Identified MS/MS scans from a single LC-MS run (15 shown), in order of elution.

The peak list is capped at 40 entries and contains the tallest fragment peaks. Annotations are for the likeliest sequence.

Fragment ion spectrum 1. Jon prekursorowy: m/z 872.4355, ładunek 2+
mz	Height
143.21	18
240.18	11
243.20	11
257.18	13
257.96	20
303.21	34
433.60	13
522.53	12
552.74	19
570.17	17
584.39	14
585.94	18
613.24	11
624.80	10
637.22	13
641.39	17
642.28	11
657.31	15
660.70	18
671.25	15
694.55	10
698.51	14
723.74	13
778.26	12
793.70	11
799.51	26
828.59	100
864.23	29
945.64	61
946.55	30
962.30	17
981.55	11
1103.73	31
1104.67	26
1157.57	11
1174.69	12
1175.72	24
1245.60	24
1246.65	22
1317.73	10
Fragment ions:
303.21: y2
945.64: y8
1103.73: y10
1174.69: y11
1245.60: y12
570.17: b6
641.39: b7
698.51: b8
799.51: b9
1157.57: y11-NH3
143.21: a2
946.55: y8 13C
1104.67: y10 13C
1246.65: y12 13C
Proposed peptide: GLEQAAAGTPQSQSDKR - 0.90
Chemical formula: C70H118N24O28 | Calculated mass: 1742.8547 Da | Precursor error: +1.0 ppm | Precursor neutral mass: 1742.856 Da

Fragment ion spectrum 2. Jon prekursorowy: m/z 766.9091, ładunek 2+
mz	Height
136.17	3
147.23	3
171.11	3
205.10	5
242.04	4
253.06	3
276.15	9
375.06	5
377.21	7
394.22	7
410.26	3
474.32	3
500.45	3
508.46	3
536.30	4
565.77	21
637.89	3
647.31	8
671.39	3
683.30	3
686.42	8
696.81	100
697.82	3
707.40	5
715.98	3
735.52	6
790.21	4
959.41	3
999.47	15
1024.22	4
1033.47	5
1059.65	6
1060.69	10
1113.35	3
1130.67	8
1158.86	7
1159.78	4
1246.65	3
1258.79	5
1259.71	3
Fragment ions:
147.23: y1
671.39: y6
1059.65: y10
205.10: b2
276.15: b3
474.32: b5
Proposed peptide: M[Oxidation]GAVVTATDVRPATK - 0.90
Chemical formula: C64H113N19O22S | Calculated mass: 1531.8028 Da | Precursor error: +0.5 ppm | Precursor neutral mass: 1531.804 Da

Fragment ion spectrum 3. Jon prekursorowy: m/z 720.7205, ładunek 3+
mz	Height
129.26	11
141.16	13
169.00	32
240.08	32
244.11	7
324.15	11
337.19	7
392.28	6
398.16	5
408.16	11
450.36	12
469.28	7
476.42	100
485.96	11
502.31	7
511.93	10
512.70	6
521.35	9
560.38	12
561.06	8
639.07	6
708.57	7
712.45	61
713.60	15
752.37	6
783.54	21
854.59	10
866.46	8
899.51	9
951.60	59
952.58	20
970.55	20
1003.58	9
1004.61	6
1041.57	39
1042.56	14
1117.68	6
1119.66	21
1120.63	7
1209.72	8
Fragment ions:
244.11: y2
712.45: y8
783.54: y9
392.28: y9++
854.59: y10
951.60: y11
476.42: y11++
511.93: y12++
1119.66: y13
560.38: y13++
899.51: b9
450.36: b9++
970.55: b10
485.96: b10++
1041.57: b11
521.35: b11++
1209.72: b13
713.60: y8 13C
1042.56: b11 13C
Proposed peptide: KLEQQGSAGAAPAPAAPAASAAPK - 0.90
Chemical formula: C93H154N28O31 | Calculated mass: 2159.1335 Da | Precursor error: +2.9 ppm | From protein: Invasion-associated locus B family protein (BK022_24090, A0A1S1P127) | Taxon: Methylorubrum extorquens | Precursor neutral mass: 2159.140 Da

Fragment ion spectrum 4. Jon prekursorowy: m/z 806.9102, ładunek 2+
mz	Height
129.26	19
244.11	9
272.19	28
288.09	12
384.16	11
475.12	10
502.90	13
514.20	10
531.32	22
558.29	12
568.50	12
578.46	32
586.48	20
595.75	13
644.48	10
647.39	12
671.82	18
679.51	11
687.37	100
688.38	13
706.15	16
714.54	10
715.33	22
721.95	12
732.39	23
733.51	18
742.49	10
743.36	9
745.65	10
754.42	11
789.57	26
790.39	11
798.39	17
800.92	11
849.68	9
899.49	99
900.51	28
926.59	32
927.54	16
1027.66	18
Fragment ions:
687.37: y6
899.49: y8
1027.66: y9
578.46: y11++
272.19: b3
586.48: b7
714.54: b8
926.59: b10
568.50: b7-H2O
244.11: a3
558.29: a7
688.38: y6 13C
900.51: y8 13C
927.54: b10 13C
Proposed peptide: ALSGEGAKPDPALC[Carbamidomethyl]AR - 0.90
Chemical formula: C67H113N21O23S | Calculated mass: 1611.8039 Da | Precursor error: +1.2 ppm | Precursor neutral mass: 1611.806 Da

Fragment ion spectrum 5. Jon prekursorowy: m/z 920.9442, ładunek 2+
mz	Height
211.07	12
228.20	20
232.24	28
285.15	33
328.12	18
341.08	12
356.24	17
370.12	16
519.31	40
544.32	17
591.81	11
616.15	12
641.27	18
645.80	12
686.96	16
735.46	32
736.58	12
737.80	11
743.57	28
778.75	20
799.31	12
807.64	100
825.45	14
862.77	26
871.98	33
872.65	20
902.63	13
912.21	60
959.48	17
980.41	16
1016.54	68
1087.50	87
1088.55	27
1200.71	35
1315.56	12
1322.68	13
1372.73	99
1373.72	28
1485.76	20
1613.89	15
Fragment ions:
232.24: y2
519.31: y5
735.46: y7
872.65: y8
959.48: y9
1016.54: y10
1087.50: y11
544.32: y11++
1200.71: y12
1315.56: y13
1372.73: y14
686.96: y14++
1485.76: y15
743.57: y15++
1613.89: y17
807.64: y17++
228.20: b2
285.15: b3
356.24: b4
641.27: b7
825.45: b9
1322.68: b14
591.81: y12-H2O++
211.07: b2-NH3
912.21: prec-H2O++
736.58: y7 13C
1088.55: y11 13C
1373.72: y14 13C
Proposed peptide: VQGAIGDLAGSHTDSAEGR - 0.99
Chemical formula: C74H121N25O30 | Calculated mass: 1839.8711 Da | Precursor error: +1.5 ppm | Precursor neutral mass: 1839.874 Da

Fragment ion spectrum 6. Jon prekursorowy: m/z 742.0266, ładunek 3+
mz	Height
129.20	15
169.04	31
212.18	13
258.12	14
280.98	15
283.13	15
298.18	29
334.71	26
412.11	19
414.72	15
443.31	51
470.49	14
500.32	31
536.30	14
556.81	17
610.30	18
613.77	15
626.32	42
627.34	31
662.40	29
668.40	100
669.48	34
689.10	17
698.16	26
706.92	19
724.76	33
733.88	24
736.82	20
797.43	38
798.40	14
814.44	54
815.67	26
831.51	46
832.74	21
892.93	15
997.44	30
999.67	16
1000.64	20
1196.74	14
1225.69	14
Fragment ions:
443.31: y4
668.40: y6
334.71: y6++
831.51: y7
999.67: y9
500.32: y9++
169.04: b2
814.44: b9
613.77: b13++
258.12: y2-NH3
797.43: b9-NH3
1225.69: b13 or y11-NH3
669.48: y6 13C
798.40: b9-NH3 13C
Proposed peptide: APSSNSGNVPAENPAYPQPAQK - 0.90
Chemical formula: C95H146N28O34 | Calculated mass: 2223.0556 Da | Precursor error: +1.1 ppm | Precursor neutral mass: 2223.058 Da

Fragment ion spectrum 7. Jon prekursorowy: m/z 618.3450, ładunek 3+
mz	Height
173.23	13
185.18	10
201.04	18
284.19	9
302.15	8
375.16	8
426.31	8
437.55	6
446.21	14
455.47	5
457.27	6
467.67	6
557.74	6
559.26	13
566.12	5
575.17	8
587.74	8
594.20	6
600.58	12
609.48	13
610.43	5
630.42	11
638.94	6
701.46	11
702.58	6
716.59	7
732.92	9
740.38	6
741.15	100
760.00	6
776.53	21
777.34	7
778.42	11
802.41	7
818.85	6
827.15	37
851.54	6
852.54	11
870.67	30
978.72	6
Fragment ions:
375.16: y3
446.21: y4
559.26: y5
630.42: y6
701.46: y7
802.41: y8
741.15: y15++
776.53: y16++
827.15: y17++
870.67: y18++
201.04: b2
302.15: b3
284.19: b3-H2O
638.94: b14-H2O++
702.58: y7 13C
Proposed peptide: ISTAPTRGPAVTAAIAAER - 0.99
Chemical formula: C79H137N25O26 | Calculated mass: 1852.0167 Da | Precursor error: -1.9 ppm | Precursor neutral mass: 1852.013 Da

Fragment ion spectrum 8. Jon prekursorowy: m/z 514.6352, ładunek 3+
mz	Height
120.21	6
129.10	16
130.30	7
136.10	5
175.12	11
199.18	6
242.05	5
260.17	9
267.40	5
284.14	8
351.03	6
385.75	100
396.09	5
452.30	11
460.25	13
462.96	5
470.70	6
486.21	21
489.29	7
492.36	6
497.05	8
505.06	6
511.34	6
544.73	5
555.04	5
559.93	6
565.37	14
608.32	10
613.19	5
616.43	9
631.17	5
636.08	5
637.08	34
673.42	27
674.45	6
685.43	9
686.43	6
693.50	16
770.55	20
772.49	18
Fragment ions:
260.17: y2
460.25: y4
616.43: y6
673.42: y7
770.55: y8
385.75: y8++
284.14: b3
685.43: b7
772.49: b8
492.36: b11++
129.10: y1-H2O
674.45: y7 13C
Proposed peptide: LGLKTDGSPGGVTVLK - 0.99
Chemical formula: C68H120N18O22 | Calculated mass: 1540.8825 Da | Precursor error: +0.9 ppm | Precursor neutral mass: 1540.884 Da

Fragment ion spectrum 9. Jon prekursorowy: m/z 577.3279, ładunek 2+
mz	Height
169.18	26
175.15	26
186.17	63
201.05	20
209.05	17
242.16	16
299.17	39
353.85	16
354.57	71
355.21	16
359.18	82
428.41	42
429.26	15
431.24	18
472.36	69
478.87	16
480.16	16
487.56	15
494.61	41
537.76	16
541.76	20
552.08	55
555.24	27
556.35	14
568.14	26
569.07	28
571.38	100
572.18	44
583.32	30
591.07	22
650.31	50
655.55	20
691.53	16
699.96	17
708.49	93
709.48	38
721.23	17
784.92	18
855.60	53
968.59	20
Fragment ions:
175.15: y1
359.18: y3
472.36: y4
571.38: y5
708.49: y6
355.21: y6++
855.60: y7
428.41: y7++
968.59: y8
541.76: y9++
186.17: b2
299.17: b3
583.32: b5
169.18: b2-NH3
709.48: y6 13C
Proposed peptide: ANLFHVLPSR - 0.99
Chemical formula: C53H84N16O13 | Calculated mass: 1152.6404 Da | Precursor error: +0.8 ppm | Precursor neutral mass: 1152.641 Da

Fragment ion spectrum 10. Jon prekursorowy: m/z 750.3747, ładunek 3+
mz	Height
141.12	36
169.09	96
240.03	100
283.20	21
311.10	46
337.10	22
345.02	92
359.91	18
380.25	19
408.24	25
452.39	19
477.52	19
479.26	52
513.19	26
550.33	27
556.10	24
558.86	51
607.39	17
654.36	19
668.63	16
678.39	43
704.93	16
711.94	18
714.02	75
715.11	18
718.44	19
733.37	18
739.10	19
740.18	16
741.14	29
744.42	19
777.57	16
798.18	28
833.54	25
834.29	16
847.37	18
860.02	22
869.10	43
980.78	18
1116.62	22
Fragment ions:
345.02: y4
513.19: y6
311.10: b3
1116.62: b10
558.86: b10++
607.39: b11++
678.39: b13++
714.02: b14++
798.18: b16++
833.54: b17++
869.10: b18++
704.93: b14-H2O++
860.02: b18-H2O++
283.20: a3
744.42: prec-H2O+++
Proposed peptide: RPGMPSFSQQPAAAPAAAPAPAAS - 0.90
Chemical formula: C98H153N29O30S | Calculated mass: 2248.1059 Da | Precursor error: -1.6 ppm | From protein: Small ribosomal subunit protein bS21 (rpsU, A0A2N9ALY4) | Taxon: Methylorubrum extorquens | Precursor neutral mass: 2248.102 Da

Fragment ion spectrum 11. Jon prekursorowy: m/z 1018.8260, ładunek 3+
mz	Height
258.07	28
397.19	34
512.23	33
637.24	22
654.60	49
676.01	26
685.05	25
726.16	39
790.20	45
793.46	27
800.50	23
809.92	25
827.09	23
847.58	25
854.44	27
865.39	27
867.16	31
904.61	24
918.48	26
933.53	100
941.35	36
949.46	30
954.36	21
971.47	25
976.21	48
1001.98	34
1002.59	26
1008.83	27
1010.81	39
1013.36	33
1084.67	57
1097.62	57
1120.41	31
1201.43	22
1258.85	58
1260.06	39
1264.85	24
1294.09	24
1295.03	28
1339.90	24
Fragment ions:
1097.62: y10
790.20: y15++
847.58: y16++
976.21: y19++
685.05: y20+++
1201.43: y23++
1258.85: y24++
1294.09: y25++
933.53: y27+++
258.07: b3
654.60: b7
Proposed peptide: AGEPLADYADTAADDPATLVYTSGTTSRPK - 0.90
Chemical formula: C131H204N34O50 | Calculated mass: 3053.4466 Da | Precursor error: +3.1 ppm | Precursor neutral mass: 3053.456 Da

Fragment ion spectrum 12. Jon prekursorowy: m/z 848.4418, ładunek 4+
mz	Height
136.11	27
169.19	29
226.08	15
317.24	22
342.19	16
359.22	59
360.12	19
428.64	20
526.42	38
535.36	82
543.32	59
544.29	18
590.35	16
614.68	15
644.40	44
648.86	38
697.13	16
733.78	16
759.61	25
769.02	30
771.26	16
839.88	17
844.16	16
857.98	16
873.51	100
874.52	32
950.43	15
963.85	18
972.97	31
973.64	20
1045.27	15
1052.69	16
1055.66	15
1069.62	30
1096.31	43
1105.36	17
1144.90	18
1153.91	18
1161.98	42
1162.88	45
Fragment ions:
317.24: y3
543.32: y5
644.40: y6
759.61: y7
873.51: y8
1069.62: y10
535.36: y10++
733.78: b14++
857.98: b16++
972.97: b18++
648.86: b18+++
1161.98: b21++
1045.27: b19-H2O++
963.85: y17++ or b18-H2O++
844.16: prec-H2O++++
136.11: Imm-Y
544.29: y5 13C
874.52: y8 13C
Proposed peptide: VILESVKDKLPGSVFTETYTNPVNDTPEAAR - 0.90
Chemical formula: C150H240N38O51 | Calculated mass: 3389.7355 Da | Precursor error: +0.8 ppm | Precursor neutral mass: 3389.738 Da

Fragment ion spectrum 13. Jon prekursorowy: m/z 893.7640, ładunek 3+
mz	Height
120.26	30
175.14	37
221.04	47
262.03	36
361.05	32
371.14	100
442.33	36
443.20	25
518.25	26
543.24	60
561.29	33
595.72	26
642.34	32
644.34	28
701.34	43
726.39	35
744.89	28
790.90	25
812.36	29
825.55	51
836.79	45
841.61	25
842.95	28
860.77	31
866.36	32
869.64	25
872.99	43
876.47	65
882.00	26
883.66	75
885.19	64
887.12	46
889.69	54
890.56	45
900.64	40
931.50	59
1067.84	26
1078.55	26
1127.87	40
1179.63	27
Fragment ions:
175.14: y1
371.14: y3
442.33: y4
543.24: y5
644.34: y6
701.34: y7
931.50: y9
1078.55: y10
1179.63: y11
262.03: b2
361.05: b3
561.29: b5
120.26: Imm-F
Proposed peptide: FNVTVDPDGDDLLVTFDDGTTAPVR - 0.99
Chemical formula: C117H179N29O43 | Calculated mass: 2678.2712 Da | Precursor error: -0.4 ppm | Precursor neutral mass: 2678.270 Da

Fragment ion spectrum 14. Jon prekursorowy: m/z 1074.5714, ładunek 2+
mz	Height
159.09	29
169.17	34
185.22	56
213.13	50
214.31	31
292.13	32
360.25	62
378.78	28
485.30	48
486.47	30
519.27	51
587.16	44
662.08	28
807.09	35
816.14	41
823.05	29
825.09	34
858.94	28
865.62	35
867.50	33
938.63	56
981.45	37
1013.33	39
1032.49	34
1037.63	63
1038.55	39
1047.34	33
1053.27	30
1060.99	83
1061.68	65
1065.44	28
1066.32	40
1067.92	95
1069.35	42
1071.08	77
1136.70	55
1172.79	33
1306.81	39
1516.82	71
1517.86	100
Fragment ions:
867.50: y7
938.63: y8
1037.63: y9
1136.70: y10
1516.82: y14
823.05: y15++
213.13: b2
360.25: b3
185.22: a2
1065.44: prec-H2O++
1038.55: y9 13C
Proposed peptide: IVFSGQPVALVVAEDFETAR - 0.90
Chemical formula: C98H154N24O30 | Calculated mass: 2147.1263 Da | Precursor error: +0.9 ppm | Precursor neutral mass: 2147.128 Da

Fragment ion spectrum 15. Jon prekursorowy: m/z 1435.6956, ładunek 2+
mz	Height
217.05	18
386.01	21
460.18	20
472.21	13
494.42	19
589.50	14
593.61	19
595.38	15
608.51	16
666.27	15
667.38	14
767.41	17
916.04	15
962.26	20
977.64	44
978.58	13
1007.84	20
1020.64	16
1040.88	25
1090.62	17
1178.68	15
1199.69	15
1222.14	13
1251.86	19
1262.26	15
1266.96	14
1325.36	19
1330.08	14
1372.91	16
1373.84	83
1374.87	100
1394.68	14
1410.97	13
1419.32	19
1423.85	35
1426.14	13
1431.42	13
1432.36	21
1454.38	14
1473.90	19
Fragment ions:
494.42: y4
595.38: y5
666.27: y6
977.64: y9
1090.62: y10
1373.84: y13
460.18: b5
767.41: b7
589.50: b6-H2O
978.58: y9 13C
Proposed peptide: GAPFSFC[Carbamidomethyl]VSDGC[Carbamidomethyl]LVPVSLPTLATDTMK - 0.90
Chemical formula: C126H200N30O40S3 | Calculated mass: 2869.3700 Da | Precursor error: +2.3 ppm | From protein: Invasion associated locus B family protein (KEC54_16965, A0AAX3WC45) | Taxon: Methylorubrum extorquens | Precursor neutral mass: 2869.377 Da

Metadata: The sample originates from Methylorubrum extorquens PA1. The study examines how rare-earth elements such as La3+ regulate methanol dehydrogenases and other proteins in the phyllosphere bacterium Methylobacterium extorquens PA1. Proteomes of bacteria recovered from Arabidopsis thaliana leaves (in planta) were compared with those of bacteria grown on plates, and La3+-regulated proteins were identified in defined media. The sample: strain: PA1; material: bacterial cells; setting: in planta (Arabidopsis thaliana phyllosphere). The digest was prepared with trypsin. Peptides were fragmented with HCD and the spectra were recorded on Orbitrap Fusion. Fragment masses are of low resolution, good to about 0.5 m/z.